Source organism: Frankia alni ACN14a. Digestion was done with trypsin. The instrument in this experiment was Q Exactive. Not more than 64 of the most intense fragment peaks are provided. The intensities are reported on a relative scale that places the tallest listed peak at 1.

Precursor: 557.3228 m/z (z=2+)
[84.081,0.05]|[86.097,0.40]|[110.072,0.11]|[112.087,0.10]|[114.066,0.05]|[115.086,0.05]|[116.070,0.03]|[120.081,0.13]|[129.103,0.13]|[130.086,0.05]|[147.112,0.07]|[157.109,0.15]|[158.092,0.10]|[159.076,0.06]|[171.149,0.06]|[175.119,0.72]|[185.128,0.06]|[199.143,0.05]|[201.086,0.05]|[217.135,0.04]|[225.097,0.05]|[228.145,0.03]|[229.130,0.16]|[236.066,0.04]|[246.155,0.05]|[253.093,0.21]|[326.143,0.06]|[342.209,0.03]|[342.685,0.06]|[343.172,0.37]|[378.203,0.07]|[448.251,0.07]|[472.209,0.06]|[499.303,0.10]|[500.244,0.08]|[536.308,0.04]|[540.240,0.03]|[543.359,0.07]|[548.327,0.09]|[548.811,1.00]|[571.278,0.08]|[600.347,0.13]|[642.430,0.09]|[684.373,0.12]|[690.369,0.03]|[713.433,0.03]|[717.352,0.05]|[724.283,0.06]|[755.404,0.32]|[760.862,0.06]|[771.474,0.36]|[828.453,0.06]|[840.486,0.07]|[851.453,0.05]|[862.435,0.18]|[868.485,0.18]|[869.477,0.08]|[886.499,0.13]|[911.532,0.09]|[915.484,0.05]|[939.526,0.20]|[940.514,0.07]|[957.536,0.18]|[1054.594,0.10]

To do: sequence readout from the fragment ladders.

Since the precursor at m/z 557.3228 has charge 2+, its neutral mass is 1112.631 Da.

y series, C-terminal end first, starting from the mass of water plus a proton (19.018):
y1 175.119: +156.101 = R
y2 246.155: +71.036 = A
y(n) 543.359: +297.204 = a gap, not read here
y(n) 642.430: +99.071 = V
y(n) 771.474: +129.044 = E
y(n) 886.499: +115.025 = D
y(n) 957.536: +71.037 = A
Gap from the last y ion to MH+: 156.10 = R

Series: b; read from: N-terminus; start: a proton (1.007):
b2 228.145: +227.138 = possibly A + R, or L/I + N, or Q + V (order not shown)
b3 343.172: +115.027 = D
b4 472.209: +129.037 = E
b5 571.278: +99.069 = V
b6 684.373: +113.095 = L/I
b7 755.404: +71.031 = A
b8 868.485: +113.081 = L/I
b9 939.526: +71.041 = A
The whole peptide (MH+ - H2O) lies 156.10 above the last b ion, matching R

We match the spectrum to RADEVLAIAR, calculated mass 1112.630 Da. The steps do not tell L from I, so the letters chosen there are not shown by the ladders.

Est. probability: 99%
Ion assignments: 175.119 (y1), 246.155 (y2), 543.359 (y5), 642.430 (y6), 771.474 (y7), 886.499 (y8), 957.536 (y9), 228.145 (b2), 343.172 (b3), 472.209 (b4), 571.278 (b5), 684.373 (b6), 342.685 (b6²⁺), 755.404 (b7), 378.203 (b7²⁺), 868.485 (b8), 939.526 (b9), 157.109 (y1-H2O), 158.092 (y1-NH3), 229.130 (y2-NH3), 342.209 (y3-NH3), 869.477 (y8-NH3), 940.514 (y9-NH3), 326.143 (b3-NH3), 851.453 (b8-NH3), 911.532 (a9), 548.327 (parent-H2O²⁺), 548.811 (parent-NH3²⁺), 185.128 (internal-LA), 86.097 (immonium L/I), 112.087 (immonium R-NH3)